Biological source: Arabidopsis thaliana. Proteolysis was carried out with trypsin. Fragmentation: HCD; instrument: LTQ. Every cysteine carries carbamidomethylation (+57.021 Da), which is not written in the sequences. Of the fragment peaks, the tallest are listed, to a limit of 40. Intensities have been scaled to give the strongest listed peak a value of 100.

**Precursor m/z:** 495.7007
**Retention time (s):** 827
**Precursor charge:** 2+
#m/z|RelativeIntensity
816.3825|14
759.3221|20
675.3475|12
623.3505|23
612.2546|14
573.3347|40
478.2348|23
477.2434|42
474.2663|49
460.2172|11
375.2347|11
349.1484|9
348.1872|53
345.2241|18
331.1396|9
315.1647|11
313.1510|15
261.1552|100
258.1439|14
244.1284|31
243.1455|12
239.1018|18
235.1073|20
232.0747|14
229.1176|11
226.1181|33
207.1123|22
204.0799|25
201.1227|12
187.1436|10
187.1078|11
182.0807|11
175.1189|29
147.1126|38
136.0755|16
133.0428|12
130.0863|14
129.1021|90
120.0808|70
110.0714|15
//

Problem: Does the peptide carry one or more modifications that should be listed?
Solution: Negative.

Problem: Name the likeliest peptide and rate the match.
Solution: CAFYNCR
Chance of being right: 0.95

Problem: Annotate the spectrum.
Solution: 120.0808: immonium F, 133.0428: a1, 136.0755: immonium Y, 175.1189: y1, 204.0799: a2, 232.0747: b2, 612.2546: y4, 759.3221: y5
Looks chimeric with: TKGEAGTGNVVEAVR (3+), giving 345.2241: y3, 474.2663: y4, 573.3347: y5, 816.3825: b9